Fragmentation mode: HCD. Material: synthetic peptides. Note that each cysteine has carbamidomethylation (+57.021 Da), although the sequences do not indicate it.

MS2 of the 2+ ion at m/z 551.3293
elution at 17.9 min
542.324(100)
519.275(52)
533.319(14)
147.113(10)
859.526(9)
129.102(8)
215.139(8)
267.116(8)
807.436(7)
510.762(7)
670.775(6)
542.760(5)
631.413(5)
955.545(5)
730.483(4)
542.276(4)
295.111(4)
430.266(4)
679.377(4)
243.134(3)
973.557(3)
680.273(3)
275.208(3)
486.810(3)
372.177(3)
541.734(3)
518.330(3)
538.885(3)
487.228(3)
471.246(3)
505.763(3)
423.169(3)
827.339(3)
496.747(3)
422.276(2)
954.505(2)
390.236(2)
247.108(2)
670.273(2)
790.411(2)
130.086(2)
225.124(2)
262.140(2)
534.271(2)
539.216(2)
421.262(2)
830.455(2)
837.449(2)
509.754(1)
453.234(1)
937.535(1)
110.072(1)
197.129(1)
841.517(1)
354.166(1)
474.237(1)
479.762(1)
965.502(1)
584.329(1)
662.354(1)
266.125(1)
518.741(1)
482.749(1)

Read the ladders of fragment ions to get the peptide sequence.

In neutral form, the 2+ precursor at m/z 551.3293 has a mass of 1100.644 Da.

Starting from water plus a proton (19.018), the y series reads from the C-terminus:
y1 147.113: +128.095 = K
y2 262.140: +115.027 = D
y3 390.236: +128.096 = K
y4 518.330: +128.094 = K
y5 631.413: +113.083 = L/I
y6 730.483: +99.070 = V
y7 859.526: +129.043 = E
From the end of the y ladder to the whole peptide (MH+): 242.13 = a gap that may be E + L/I, or K + N (this step gives no order)

b series (read from the N-terminus; start 1.007, a proton):
b2 243.134: +242.127 = a gap that may be E + L/I, or K + N (this step gives no order)
b3 372.177: +129.043 = E
b4 471.246: +99.069 = V
b5 584.329: +113.083 = L/I
b 955.545: +371.216 = residues not identified by this step
(MH+ - H2O) less the final b ion: 128.10 = K

From these steps alone: <242.127>EVLKKDK. L = Leu or Ile.

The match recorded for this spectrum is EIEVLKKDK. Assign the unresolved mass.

EI weighs 242.127, for the gap of 242.127.
Its calculated mass is 1100.644 Da, and the precursor gives 1100.644.

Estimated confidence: 99%
Marked peaks: 129.102 (y1-H2O), 130.086 (y1-NH3), 147.113 (y1), 215.139 (a2), 225.124 (b2-H2O), 243.134 (b2), 262.140 (y2), 354.166 (b3-H2O), 372.177 (b3), 390.236 (y3), 421.262 (y7-H2O++), 430.266 (y7++), 453.234 (b4-H2O), 471.246 (b4), 486.810 (y8++), 518.330 (y4), 542.324 (precursor-H2O++), 584.329 (b5), 631.413 (y5), 730.483 (y6), 841.517 (y7-H2O), 859.526 (y7), 937.535 (b8-H2O), 955.545 (b8)